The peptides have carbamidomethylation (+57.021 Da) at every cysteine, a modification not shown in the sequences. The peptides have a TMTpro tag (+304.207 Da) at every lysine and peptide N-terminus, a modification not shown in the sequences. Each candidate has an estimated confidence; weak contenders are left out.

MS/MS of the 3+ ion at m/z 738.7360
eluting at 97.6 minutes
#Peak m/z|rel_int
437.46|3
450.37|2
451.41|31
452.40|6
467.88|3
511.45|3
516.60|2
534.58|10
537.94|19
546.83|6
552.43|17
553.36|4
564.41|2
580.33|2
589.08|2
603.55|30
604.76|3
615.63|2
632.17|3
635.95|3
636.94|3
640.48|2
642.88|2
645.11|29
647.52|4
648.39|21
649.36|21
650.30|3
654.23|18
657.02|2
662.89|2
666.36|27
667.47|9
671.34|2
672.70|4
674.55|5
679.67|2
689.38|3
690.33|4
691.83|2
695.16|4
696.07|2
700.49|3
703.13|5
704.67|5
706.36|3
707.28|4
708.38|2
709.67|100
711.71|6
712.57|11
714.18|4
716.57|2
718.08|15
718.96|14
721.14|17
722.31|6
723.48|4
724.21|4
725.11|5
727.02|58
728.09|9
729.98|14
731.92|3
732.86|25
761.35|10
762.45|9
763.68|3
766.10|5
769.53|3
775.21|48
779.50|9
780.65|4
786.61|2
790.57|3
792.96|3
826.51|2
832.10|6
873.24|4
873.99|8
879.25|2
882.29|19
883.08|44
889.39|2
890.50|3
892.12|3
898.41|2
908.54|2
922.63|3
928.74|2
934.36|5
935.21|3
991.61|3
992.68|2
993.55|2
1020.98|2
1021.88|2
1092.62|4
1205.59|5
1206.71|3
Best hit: DCSGPLSALTELNTK
Certainty: 99%
Next best: n/a
Chemical formula: C82[13C]14H162N20[15N]4O32S | Mass error: +0.1 ppm | Intensity explained: 48% | Bond coverage: 8 of 14 | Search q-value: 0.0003 | Protein: Vesicle transport protein SEC20 (BNIP1, Q12981) | Residues: 32-46 | Species: Homo sapiens | Stretches of unproven order: D1-C2, S3-A8
Peak identities: 709.67 = b11-H2O++ | 775.21 = b12++ | 451.41 = y1+ | 603.55 = b9++ | 645.11 = b10-H2O++ | 666.36 = y3+ | 732.86 = precursor-H2O+++ | 648.39 = y3-H2O+ | 537.94 = b8-H2O++ | 654.23 = b10++ | 552.43 = y2+ | 667.47 = y3+ 13C | 779.50 = y4+ | 452.40 = y1+ 13C | 1205.59 = b9+ | 780.65 = y4+ 13C | 553.36 = y2+ 13C | 1092.62 = b8+ | 706.36 = b4-H2O+ | 991.61 = y6-H2O+ | 1206.71 = b9+ 13C | 908.54 = y5+ | 580.33 = b2+

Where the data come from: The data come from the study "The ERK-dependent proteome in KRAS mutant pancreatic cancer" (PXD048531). This sample is of Homo sapiens origin. Experimental condition: material: cultured cells; health: pancreatic ductal adenocarcinoma (KRAS mutant); extract: total peptides (global proteome); multiplexed conditions: SCH772984 1 uM vs vehicle (DMSO), 1 h and 24 h; fraction: 8. Protease used: trypsin. Tandem mass spectra were obtained on Orbitrap Fusion Lumos by means of CID fragmentation. Fragments were measured at unit resolution, so match them within 0.5 m/z.